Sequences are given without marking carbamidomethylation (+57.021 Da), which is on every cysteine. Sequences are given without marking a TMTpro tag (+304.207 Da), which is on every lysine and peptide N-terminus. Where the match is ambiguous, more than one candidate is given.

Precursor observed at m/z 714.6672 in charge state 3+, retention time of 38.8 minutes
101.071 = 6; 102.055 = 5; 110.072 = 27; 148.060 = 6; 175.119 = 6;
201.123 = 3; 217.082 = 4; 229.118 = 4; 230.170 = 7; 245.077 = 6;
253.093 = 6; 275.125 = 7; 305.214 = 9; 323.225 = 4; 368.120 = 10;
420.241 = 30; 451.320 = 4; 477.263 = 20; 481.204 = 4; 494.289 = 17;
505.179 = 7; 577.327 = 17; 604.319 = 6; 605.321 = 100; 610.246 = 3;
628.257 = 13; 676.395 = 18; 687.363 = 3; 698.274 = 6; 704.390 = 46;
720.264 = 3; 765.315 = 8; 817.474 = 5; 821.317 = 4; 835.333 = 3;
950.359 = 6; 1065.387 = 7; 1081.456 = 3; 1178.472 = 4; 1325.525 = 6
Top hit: DGQVIN(+0.98)ETSQHHDDLE
Reliability: 0.90
Runners-up: none
Modified residues: deamidation on N6; Chemical formula: C82[13C]7H137N23[15N]2O36; Calculated monoisotopic mass: 2140.9834 Da; Precursor error: -1.7 ppm; Backbone bonds with an ion: 9 of 15; Protein: Vimentin (VIM, P08670); Location: 451-466; Species: Homo sapiens; Observed mass: 2140.980 Da
Explained peaks:
m/z 101.071: imm. Q
m/z 102.055: imm. E
m/z 110.072: imm. H
m/z 148.060: y_1
m/z 201.123: internal IN(+0.98)-CO
m/z 217.082: internal N(+0.98)E-CO
m/z 229.118: internal IN(+0.98)
m/z 245.077: internal N(+0.98)E
m/z 253.093: internal HD
m/z 275.125: internal HH
m/z 305.214: whole tag
m/z 368.120: internal HDD
m/z 420.241: b_1
m/z 477.263: b_2
m/z 481.204: internal HDDL
m/z 505.179: internal HHDD
m/z 577.327: a_3
m/z 605.321: b_3
m/z 610.246: y_5-H2O
m/z 628.257: y_5
m/z 676.395: a_4
m/z 687.363: b_4-NH3
m/z 704.390: b_4
m/z 765.315: y_6
m/z 817.474: b_5
m/z 1081.456: y_9
m/z 1325.525: y_11

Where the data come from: Sample origin: Homo sapiens. PC3 cells treated with gemfibrozil or DMSO, heat-challenged at several temperatures, soluble proteins digested, TMT16 labelled and pooled per temperature, fractionated offline, analysed on a Q Exactive. Conditions of this sample: strain: PC3; fraction: 12. Digestion protease: trypsin. MS/MS on Q Exactive, fragmentation by HCD.